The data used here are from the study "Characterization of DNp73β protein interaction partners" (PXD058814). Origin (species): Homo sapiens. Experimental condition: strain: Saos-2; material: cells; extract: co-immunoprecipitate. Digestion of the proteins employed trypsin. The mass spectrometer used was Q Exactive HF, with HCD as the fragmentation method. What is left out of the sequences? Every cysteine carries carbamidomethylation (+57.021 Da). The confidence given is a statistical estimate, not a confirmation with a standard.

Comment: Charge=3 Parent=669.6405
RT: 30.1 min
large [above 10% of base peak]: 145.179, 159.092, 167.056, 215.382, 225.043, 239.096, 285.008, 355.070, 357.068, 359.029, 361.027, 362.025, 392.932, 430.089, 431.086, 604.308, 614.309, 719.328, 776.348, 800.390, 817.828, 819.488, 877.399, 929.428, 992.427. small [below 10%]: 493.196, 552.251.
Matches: {"KTEPSAWSQDTGDANTNGK": "90%"}
Formula: C82H127N25O34
Calculated mass: 2005.8977 Da
Error: +1.0 ppm
Share of listed intensity explained: 30%
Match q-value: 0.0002
From protein: Protein LYRIC (MTDH, Q86UE4)
Organism: Homo sapiens
Precursor neutral mass: 2005.900 Da
Stretches of unproven order: K1-A6, S8-Q9, A14-K19
Explained peaks:
159.09 → immonium W
604.31 → y6
614.31 → b6
719.33 → y7
776.35 → y8
800.39 → b7
877.40 → y9
992.43 → y10